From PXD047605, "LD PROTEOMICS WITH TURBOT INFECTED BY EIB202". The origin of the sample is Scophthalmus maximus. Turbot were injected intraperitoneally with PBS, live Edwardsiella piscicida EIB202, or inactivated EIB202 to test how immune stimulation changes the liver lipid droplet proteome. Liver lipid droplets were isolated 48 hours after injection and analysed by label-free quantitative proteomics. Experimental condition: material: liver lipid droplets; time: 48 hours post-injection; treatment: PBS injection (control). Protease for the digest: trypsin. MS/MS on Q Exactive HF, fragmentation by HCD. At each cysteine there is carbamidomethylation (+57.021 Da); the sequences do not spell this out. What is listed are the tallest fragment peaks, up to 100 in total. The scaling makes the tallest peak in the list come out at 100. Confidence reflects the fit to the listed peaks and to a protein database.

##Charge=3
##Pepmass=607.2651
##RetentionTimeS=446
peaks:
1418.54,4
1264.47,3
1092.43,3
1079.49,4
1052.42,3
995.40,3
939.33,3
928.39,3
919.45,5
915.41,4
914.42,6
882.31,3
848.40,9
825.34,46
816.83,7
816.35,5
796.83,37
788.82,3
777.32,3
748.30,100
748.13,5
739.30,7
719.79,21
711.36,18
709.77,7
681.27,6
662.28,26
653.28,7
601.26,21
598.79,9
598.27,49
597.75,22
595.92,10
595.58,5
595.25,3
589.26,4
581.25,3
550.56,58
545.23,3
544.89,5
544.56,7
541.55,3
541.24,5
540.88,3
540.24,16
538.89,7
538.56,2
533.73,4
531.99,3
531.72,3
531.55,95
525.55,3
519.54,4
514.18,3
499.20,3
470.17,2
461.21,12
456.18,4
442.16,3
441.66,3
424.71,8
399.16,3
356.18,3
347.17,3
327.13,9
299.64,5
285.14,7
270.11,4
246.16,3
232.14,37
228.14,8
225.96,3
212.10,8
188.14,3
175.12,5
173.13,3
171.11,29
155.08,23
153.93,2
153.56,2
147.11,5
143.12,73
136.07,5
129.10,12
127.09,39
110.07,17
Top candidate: GLGPGDEDCAHLHNDGR
Est. probability: 0.99
Modifications: only the fixed ones
Formula: C72H110N26O28S
Calculated mass: 1818.7704 Da
Precursor mass error: +1.7 ppm
Matched intensity: 80%
Bond coverage: 15 of 16
Termini: one end was not made by the enzyme
Order not fixed by the main ion series: G1-L2
Labelled peaks: Imm-H = 110.07, internal GP-CO = 127.09, a2 = 143.12, internal GP = 155.08, b2 = 171.11, y1 = 175.12, internal GPG = 212.10, b3 = 228.14, y2 = 232.14, internal PGD = 270.11, y5^2 = 299.64, internal GPGD = 327.13, y3 = 347.17, y6^2 = 356.18, y7^2 = 424.71, y4 = 461.21, y14^3 = 531.55, y9-NH3^2 = 531.72, y9^2 = 540.24, y15^3 = 550.56, y5-NH3 = 581.25, y10^2 = 597.75, y5 = 598.27, prec-H2O^3 = 601.26, y11-H2O^2 = 653.28, y11^2 = 662.28, y6 = 711.36, y12^2 = 719.79, y13-H2O^2 = 739.30, y13^2 = 748.30, y14^2 = 796.83, y15-H2O^2 = 816.35, y15-NH3^2 = 816.83, y15^2 = 825.34, y7 = 848.40, y8 = 919.45, y9 = 1079.49